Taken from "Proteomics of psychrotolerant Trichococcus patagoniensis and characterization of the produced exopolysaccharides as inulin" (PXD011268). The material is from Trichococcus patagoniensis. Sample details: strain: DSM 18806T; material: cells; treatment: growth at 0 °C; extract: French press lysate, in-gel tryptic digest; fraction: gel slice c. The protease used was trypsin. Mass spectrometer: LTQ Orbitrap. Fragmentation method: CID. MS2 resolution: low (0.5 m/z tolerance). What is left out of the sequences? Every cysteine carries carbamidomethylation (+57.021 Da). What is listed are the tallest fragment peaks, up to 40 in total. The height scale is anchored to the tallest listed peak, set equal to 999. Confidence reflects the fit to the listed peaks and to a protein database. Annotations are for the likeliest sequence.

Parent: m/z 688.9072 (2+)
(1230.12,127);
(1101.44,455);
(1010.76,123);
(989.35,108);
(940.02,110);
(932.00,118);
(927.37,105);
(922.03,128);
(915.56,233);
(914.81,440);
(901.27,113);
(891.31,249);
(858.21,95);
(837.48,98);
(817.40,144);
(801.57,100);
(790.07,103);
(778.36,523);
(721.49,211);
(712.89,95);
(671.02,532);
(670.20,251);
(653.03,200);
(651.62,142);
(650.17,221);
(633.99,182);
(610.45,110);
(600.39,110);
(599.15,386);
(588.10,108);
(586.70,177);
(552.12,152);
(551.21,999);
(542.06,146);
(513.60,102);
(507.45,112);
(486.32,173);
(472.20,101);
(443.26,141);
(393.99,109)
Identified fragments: 551.21 is y11(2+), 778.36 is y8, 1101.44 is y11, 599.15 is b6, 891.31 is y9, 721.49 is y7, 633.99 is y6, 586.70 is y12(2+), 486.32 is b5, 989.35 is b10
Possible peptides:
- GFAPLIGSFVAGIK [99%]
PTMs: none
Chemical formula: C67H105N15O16
Calculated mass: 1375.7864 Da
Cleavages seen: 7 of 13
Protein match: Virulence factor (C8U37_12015, A0A2T5ID88)
Residues: 261-274
Protein's organism: Trichococcus patagoniensis
Observed mass: 1375.800 Da
Stretches of unproven order: G1-F2, P4-L5, F9-V10, A11-K14